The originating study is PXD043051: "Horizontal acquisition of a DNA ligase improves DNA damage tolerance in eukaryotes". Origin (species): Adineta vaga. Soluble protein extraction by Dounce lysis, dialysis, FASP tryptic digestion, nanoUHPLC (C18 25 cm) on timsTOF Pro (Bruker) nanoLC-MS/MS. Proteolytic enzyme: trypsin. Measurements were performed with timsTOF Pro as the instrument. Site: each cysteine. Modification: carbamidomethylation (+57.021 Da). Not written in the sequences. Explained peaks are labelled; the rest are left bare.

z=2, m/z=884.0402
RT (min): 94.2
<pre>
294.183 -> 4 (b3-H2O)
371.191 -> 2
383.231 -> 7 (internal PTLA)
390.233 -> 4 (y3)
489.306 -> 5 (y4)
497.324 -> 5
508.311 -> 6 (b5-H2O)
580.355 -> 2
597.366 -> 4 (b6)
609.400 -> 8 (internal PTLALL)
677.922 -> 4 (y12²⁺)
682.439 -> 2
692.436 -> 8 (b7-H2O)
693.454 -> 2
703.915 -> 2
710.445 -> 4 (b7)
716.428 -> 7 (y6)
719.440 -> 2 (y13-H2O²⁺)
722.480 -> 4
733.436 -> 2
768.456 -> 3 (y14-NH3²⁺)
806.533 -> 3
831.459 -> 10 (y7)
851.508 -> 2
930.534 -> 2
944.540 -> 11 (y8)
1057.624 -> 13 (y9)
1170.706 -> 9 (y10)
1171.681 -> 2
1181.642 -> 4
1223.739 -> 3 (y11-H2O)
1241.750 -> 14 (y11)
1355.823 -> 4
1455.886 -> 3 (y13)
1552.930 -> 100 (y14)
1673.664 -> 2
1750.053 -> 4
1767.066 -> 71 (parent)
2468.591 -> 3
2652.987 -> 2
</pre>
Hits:
* TIPTLALLIDNIVKDK - 50%
* TLPTIALLIDNIVKDK - 50%
The I/L forms fit the peaks equally well.
Observed mass: 1766.066 Da